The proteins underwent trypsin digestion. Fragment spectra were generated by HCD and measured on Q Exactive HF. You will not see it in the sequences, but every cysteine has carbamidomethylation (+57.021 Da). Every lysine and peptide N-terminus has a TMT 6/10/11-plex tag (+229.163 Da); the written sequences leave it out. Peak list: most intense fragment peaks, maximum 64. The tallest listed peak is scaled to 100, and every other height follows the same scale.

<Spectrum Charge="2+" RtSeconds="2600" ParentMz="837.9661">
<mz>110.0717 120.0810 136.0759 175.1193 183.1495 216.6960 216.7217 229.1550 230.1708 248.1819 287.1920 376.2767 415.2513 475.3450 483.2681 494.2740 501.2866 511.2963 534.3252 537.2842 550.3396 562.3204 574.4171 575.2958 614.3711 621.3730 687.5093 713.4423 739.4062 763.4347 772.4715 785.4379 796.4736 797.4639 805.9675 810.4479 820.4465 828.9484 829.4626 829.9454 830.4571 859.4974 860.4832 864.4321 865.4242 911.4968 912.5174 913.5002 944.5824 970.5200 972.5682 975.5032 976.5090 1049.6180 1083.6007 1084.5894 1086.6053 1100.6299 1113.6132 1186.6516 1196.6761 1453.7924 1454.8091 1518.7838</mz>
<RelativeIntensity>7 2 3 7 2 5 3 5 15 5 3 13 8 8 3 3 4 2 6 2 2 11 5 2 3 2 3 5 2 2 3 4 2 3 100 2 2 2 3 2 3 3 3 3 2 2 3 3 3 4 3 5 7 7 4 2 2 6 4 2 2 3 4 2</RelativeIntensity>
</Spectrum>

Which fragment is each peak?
{"y1+": 175.1193, "y5+": 575.2958, "y10+": 1113.6132, "b1+": 287.1920, "b2+": 415.2513, "b3+": 562.3204, "b6+": 859.4974, "b7+": 972.5682, "b8+": 1100.6299, "y5-CH4SO+": 511.2963, "y10-CH4SO+": 1049.6180, "y11-CH4SO+": 1196.6761, "b8-NH3+": 1083.6007, "a3+": 534.3252, "a7+": 944.5824, "precursor-CH4SO++": 805.9675, "precursor-NH3++": 829.4626, "Imm-F": 120.0810, "tag ion": 230.1708}

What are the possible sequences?
1. GQFPLSIQPM[+15.9949]GVR, confident

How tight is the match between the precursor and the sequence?
Calculated m/z 837.9636 implies an error of +3.0 ppm.

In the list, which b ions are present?
b1, b2, b3, b6, b7 and b8.

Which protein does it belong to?
Ceruloplasmin (Cp, P13635), residues 468 to 480.